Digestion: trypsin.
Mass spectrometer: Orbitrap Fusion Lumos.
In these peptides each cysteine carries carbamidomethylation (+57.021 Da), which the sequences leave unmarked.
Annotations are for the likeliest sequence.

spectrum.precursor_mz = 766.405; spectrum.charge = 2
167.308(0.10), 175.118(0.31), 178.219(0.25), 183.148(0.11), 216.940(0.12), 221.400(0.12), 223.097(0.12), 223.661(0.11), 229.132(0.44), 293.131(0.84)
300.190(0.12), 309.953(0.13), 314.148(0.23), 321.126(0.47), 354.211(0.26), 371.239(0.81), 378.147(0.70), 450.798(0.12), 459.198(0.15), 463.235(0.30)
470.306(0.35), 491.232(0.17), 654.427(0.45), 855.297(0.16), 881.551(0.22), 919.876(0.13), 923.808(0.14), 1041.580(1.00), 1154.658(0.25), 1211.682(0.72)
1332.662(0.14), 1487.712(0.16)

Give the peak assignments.
175.118 y1, 371.239 y3, 470.306 y4, 654.427 y6, 881.551 y8, 1041.580 y9, 1154.658 y10, 1211.682 y11, 321.126 b2, 378.147 b3, 491.232 b4, 354.211 y3-NH3, 293.131 a2, 463.235 a4, 459.198 int(CNLA)

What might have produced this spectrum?
[Acetyl]-MFGICNLAIVPVR
ID confidence: confident
Lower-ranked matches: none

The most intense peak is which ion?
m/z 1041.580 is due to y9, that is, the last 9 residues (CNLAIVPVR), charge 1+.

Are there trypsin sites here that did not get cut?
Count: 0.

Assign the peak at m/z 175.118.
mz=175.118; ion=y1; description=the last residue (R), charge 1+